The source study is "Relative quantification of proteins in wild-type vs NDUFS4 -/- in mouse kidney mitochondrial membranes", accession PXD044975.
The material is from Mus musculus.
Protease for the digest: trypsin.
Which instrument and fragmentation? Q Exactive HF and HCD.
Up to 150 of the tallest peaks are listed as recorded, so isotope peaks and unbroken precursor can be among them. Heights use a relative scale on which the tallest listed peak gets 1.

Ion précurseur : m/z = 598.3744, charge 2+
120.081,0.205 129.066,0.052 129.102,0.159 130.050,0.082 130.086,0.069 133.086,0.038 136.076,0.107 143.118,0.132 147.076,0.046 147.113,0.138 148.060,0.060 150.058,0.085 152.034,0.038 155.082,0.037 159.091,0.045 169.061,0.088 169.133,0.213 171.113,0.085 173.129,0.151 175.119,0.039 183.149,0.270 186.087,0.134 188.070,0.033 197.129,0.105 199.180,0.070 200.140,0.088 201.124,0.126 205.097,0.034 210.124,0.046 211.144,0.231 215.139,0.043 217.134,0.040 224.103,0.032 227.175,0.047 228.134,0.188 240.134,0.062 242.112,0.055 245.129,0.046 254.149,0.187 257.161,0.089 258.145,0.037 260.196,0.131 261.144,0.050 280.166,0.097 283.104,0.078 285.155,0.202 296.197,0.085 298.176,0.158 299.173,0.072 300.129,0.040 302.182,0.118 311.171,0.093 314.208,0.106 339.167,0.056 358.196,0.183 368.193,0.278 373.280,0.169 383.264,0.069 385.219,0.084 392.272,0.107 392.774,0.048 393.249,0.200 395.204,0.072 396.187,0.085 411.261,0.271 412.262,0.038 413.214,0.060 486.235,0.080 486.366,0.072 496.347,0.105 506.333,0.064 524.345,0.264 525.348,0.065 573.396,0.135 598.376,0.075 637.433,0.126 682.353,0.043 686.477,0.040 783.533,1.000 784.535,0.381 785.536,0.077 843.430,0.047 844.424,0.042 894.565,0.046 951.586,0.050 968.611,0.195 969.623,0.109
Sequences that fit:
1. GGIGQPLSLLLK (prob. 99%)
Mods: none; Elemental formula: C55H98N14O15; Share of listed intensity explained: 52%; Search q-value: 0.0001; From protein: Malate dehydrogenase, mitochondrial (Mdh2, P08249); Taxon: Mus musculus; Peptide ends: one end was not made by the enzyme
Peak assignments:
- 129.102: y_1-H2O
- 130.086: y_1-NH3
- 147.113: y_1
- 200.140: a_3
- 210.124: b_3-H2O
- 228.134: b_3
- 257.161: a_4
- 260.196: y_2
- 280.166: internal-PLS-H2O
- 285.155: b_4
- 296.197: internal-LSL-H2O
- 298.176: internal-PLS
- 299.173: internal-IGQ
- 314.208: internal-LSL
- 373.280: y_3
- 383.264: y_7-H2O++
- 385.219: a_5
- 392.272: y_7++
- 392.774: y_7++ isotope
- 395.204: b_5-H2O
- 396.187: b_5-NH3
- 411.261: internal-PLSL
- 412.262: internal-PLSL isotope
- 413.214: b_5
- 486.366: y_4
- 524.345: internal-PLSLL
- 525.348: internal-PLSLL isotope
- 573.396: y_5
- 598.376: parent++
- 686.477: y_6
- 783.533: y_7
- 784.535: y_7 isotope
- 785.536: y_7 2nd isotope
- 894.565: y_8-NH3
- 951.586: y_9-NH3
- 968.611: y_9
- 969.623: y_9 isotope